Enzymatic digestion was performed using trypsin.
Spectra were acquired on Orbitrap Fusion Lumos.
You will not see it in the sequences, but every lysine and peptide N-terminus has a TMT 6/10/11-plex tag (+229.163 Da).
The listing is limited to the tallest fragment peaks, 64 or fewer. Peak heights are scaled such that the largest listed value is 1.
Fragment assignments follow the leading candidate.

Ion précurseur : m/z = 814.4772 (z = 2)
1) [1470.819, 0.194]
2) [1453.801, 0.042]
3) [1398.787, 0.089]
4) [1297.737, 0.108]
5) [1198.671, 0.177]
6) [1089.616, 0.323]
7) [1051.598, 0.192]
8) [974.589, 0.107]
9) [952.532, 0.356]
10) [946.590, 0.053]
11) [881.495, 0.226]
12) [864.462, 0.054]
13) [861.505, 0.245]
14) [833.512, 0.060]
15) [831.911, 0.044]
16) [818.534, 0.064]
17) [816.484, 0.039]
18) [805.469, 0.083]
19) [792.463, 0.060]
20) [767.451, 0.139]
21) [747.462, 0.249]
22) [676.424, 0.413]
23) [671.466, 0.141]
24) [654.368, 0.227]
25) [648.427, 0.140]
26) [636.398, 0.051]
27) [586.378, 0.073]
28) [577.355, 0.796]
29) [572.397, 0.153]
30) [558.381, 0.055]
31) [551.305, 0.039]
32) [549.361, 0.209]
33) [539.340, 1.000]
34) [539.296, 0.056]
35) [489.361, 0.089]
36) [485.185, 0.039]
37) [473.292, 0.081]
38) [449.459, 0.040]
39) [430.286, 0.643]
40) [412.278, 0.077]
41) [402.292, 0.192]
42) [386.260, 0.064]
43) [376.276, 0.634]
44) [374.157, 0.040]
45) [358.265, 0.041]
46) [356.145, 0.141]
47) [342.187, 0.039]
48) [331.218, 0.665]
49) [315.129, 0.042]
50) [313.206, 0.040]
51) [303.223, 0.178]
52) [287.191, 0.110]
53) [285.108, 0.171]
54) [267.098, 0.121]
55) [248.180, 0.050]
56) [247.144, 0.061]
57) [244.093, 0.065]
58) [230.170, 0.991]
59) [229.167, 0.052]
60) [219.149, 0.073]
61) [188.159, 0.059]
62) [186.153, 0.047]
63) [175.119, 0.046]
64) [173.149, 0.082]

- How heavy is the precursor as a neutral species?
  Subtract 1.00728 from the m/z and multiply the result by 2: 1626.940 Da.

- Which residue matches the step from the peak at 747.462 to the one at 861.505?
  Gap: 114.043 | Match: asparagine (N) | Residue mass: 114.043

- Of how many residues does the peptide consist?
  Residue count: 10.

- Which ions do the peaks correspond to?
  m/z 376.276: y1
m/z 539.340: y2
m/z 654.368: y3
m/z 767.451: y4
m/z 881.495: y5
m/z 952.532: y6
m/z 1051.598: y7
m/z 1198.671: y8
m/z 1297.737: y9
m/z 331.218: b1
m/z 430.286: b2
m/z 577.355: b3
m/z 676.424: b4
m/z 747.462: b5
m/z 861.505: b6
m/z 974.589: b7
m/z 1089.616: b8
m/z 358.265: y1-H2O
m/z 864.462: y5-NH3
m/z 412.278: b2-H2O
m/z 303.223: a1
m/z 402.292: a2
m/z 549.361: a3
m/z 648.427: a4
m/z 833.512: a6
m/z 946.590: a7
m/z 805.469: precursor-H2O 2+
m/z 219.149: internal VF-CO
m/z 247.144: internal VF
m/z 230.170: cleaved tag

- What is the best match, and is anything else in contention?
  TVFVANLDYK - 99%

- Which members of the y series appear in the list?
  y1, y2, y3, y4, y5, y6, y7, y8 and y9.

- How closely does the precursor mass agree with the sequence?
  Calc. m/z 814.4766, error +0.7 ppm.

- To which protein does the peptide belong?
  Heterogeneous nuclear ribonucleoprotein M (HNRNPM, A0A8C0NIT9), residues 218 to 227.

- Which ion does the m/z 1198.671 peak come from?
  The ion observed at m/z 1198.671 is y8. It represents the last 8 residues (FVANLDYK), charge 1+.